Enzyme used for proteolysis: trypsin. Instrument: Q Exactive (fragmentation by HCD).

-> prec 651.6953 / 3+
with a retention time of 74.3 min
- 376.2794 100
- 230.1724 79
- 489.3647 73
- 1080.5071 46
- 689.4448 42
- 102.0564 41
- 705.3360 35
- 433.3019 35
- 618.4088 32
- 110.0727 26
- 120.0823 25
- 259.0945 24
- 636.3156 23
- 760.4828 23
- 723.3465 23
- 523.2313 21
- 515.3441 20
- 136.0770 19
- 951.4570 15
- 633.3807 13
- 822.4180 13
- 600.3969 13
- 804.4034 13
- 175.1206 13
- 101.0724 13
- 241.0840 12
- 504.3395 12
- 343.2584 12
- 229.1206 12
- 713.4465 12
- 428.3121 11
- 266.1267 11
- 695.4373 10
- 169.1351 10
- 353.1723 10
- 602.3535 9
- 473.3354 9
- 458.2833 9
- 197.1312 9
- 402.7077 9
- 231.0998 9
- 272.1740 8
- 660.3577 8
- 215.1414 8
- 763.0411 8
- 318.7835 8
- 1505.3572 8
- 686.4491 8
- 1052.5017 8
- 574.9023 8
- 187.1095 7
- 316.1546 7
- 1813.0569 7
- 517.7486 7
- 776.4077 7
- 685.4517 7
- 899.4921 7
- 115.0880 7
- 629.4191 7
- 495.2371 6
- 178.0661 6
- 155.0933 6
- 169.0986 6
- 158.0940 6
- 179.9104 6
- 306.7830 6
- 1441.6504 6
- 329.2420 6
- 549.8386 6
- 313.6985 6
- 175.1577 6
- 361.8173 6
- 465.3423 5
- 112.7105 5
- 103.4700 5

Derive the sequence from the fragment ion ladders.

Precursor m/z 651.6953 at 3+ works out to 1952.064 Da neutral mass.

y series, C-terminal residue first, counted from water plus a proton (19.018):
y1 376.2794: +357.2616 = K(+229.16)
y2 489.3647: +113.0853 = L/I
y3 618.4088: +129.0441 = E
y4 689.4448: +71.0360 = A
y5 760.4828: +71.0380 = A
Mass difference, last y ion to MH+: 1192.59 = residues not identified by this step

Starting from a proton (1.007), the b series reads from the N-terminus:
b2 266.1267: +265.1194 = maybe H + Q; order not shown
b? 523.2313: +257.1046 = maybe A + W, or E + Q; order not shown
b? 636.3156: +113.0843 = L/I
b? 723.3465: +87.0309 = S
b? 822.4180: +99.0715 = V
b? 951.4570: +129.0390 = E
b? 1080.5071: +129.0501 = E

From b 1080.5071, y 760.4828 and the neutral mass: 113.09 = L/I

Sequence with mass gaps: [265.1194][257.1046]LSVEELAAELK(+229.16). Any L could be I.

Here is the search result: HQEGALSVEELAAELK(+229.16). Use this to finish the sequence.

The gap of 265.1194 is HQ, calculated 265.117.
The gap of 257.1046 is EGA, calculated 257.101.
The peptide's calculated mass is 1952.042 Da.

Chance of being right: 99%
Interpreted peaks: immonium Q (101.0724) | immonium E (102.0564) | immonium H (110.0727) | internal SV-H2O (169.0986) | internal SV (187.1095) | internal VE (229.1206) | whole tag (230.1724) | internal EE-CO (231.0998) | internal EE-H2O (241.0840) | internal EE (259.0945) | b2+ (266.1267) | internal SVE (316.1546) | b7-H2O++ (353.1723) | y1+ (376.2794) | b8-H2O++ (402.7077) | y2+ (489.3647) | a5+ (495.2371) | b5+ (523.2313) | y3-H2O+ (600.3969) | y3+ (618.4088) | b6+ (636.3156) | y4+ (689.4448) | b7-H2O+ (705.3360) | b7+ (723.3465) | y5+ (760.4828) | b8-H2O+ (804.4034) | b8+ (822.4180) | b9+ (951.4570) | b10+ (1080.5071)